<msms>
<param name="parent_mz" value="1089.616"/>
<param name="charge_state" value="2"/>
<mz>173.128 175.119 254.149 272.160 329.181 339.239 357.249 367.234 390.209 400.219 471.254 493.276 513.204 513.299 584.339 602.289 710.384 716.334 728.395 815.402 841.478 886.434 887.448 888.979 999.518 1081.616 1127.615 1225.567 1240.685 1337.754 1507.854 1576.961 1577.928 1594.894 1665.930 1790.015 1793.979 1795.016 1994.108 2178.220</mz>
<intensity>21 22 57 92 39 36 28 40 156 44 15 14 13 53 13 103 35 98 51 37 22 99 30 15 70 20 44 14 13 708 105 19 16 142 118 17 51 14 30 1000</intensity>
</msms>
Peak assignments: {"175.119": "y(1)", "390.209": "y(3)", "602.289": "y(5)", "716.334": "y(6)", "815.402": "y(7)", "886.434": "y(8)", "999.518": "y(9)", "1127.615": "y(10)", "1240.685": "y(11)", "1337.754": "y(12)", "1507.854": "y(14)", "1594.894": "y(15)", "1665.930": "y(16)", "1793.979": "y(17)", "1994.108": "y(19)", "272.160": "b(3)", "513.299": "b(5)", "584.339": "b(6)", "728.395": "b(8)", "841.478": "b(9)", "1576.961": "b(16)", "888.979": "y(17)-NH3++", "254.149": "b(3)-H2O", "367.234": "b(4)-H2O", "710.384": "b(8)-H2O", "2178.220": "precursor", "329.181": "int(SIQ)", "339.239": "int(PLK)", "400.219": "int(ASIQ)"}
Ranking:
- IASIQASGLPLKLAVNPDTNR [near certain, 99%]
Molecular formula: C95H164N28O30; Monoisotopic mass: 2177.2168 Da; Cleavages seen: 17 of 20; From protein: 40-residue YVTN family beta-propeller repeat protein (NVIE_012200, A0A060HIV7); Protein positions: 89-109; Organism: Nitrososphaera viennensis; Observed mass: 2177.217 Da

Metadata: In terms of species, the sample is from Nitrososphaera viennensis EN76. Sample conditions: strain: EN76; material: cells; treatment: copper limitation (TETA chelator); time: 13 days; extract: TRIzol protein extract. The protease here was trypsin. The spectra were recorded on Q Exactive Plus. Note that fragments of known charge are reported as if singly charged.